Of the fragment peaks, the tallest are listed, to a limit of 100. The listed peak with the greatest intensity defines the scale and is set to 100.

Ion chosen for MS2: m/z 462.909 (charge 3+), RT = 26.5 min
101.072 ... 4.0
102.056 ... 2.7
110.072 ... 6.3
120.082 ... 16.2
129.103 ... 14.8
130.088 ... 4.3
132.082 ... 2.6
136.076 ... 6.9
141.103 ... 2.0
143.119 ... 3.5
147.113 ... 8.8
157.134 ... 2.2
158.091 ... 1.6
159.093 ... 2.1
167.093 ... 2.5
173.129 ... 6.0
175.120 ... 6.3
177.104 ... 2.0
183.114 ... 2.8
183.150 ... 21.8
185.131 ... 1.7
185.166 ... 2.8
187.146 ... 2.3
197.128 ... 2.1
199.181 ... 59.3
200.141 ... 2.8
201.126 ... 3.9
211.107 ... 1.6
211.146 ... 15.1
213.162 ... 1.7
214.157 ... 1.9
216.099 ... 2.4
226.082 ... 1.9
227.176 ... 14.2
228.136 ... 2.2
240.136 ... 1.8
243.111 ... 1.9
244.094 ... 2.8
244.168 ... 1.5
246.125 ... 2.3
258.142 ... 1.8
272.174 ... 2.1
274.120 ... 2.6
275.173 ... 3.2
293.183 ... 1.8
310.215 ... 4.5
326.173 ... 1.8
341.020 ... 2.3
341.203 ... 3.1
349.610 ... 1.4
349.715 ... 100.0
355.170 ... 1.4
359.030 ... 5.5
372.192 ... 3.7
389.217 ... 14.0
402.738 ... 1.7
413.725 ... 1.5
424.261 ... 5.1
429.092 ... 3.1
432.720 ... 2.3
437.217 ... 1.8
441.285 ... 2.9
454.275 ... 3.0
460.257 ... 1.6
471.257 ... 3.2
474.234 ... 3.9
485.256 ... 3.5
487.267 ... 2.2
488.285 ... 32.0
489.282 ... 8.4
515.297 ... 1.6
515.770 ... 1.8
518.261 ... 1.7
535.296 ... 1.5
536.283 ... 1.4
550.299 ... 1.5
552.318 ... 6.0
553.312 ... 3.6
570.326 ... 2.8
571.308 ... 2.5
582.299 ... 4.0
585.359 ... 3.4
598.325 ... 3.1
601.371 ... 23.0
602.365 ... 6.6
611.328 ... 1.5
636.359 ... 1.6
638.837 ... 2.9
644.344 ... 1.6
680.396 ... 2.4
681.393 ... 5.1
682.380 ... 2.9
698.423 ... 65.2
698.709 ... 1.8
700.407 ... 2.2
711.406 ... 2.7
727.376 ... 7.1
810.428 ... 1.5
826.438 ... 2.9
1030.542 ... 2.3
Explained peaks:
147.113	y1
598.325	y5
711.406	y6
826.438	y7
413.725	y7²⁺
487.267	y8²⁺
1030.542	y9
515.770	y9²⁺
228.136	b2
129.103	y1-H2O
130.088	y1-NH3
211.107	b2-NH3
200.141	a2
102.056	immonium E
110.072	immonium H
120.082	immonium F
Candidate: INEGFDLLH(cam)SGK
Assignment confidence: low
Close rivals: none
Observed mass: 1385.705 Da

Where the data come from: The sample was sourced from Homo sapiens. Conditions of this sample: material: kidney biopsy, formalin-fixed paraffin-embedded; clinical group: focal segmental glomerulosclerosis (children). Protease for the digest: trypsin. These are HCD spectra acquired on Q Exactive HF.